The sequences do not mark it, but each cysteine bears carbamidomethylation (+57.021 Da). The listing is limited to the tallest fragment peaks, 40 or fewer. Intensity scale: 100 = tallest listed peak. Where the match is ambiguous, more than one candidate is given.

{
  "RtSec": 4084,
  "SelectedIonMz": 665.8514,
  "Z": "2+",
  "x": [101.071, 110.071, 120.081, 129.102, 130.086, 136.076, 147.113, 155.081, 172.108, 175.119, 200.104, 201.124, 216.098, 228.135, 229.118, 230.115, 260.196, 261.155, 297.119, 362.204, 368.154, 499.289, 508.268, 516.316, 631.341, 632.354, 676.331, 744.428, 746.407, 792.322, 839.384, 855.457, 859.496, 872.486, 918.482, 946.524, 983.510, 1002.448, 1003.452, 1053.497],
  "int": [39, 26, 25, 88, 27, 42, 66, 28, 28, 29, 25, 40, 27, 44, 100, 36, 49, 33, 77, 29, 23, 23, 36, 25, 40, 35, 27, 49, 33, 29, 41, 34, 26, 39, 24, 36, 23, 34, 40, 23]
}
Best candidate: QANASLNSGIDLK (high)
Modified residues: none
Theoretical neutral mass: 1329.6888 Da
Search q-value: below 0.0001
Fragment assignments:
147.113 y1+
260.196 y2+
632.354 y6+
746.407 y7+
859.496 y8+
946.524 y9+
200.104 b2+
129.102 y1-H2O+
130.086 y1-NH3+
297.119 b3-NH3+
368.154 b4-NH3+
1053.497 b11-H2O+
101.071 a1+
172.108 a2+
Likely co-fragmented peptide: IDTQQLDQQIK [z=2] - b2+ 229.118, y4+ 516.316, y5+ 631.341, y6+ 744.428, y7+ 872.486

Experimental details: Source species: Dreissena rostriformis bugensis. The digestion used trypsin. Instrument | Q Exactive HF-X.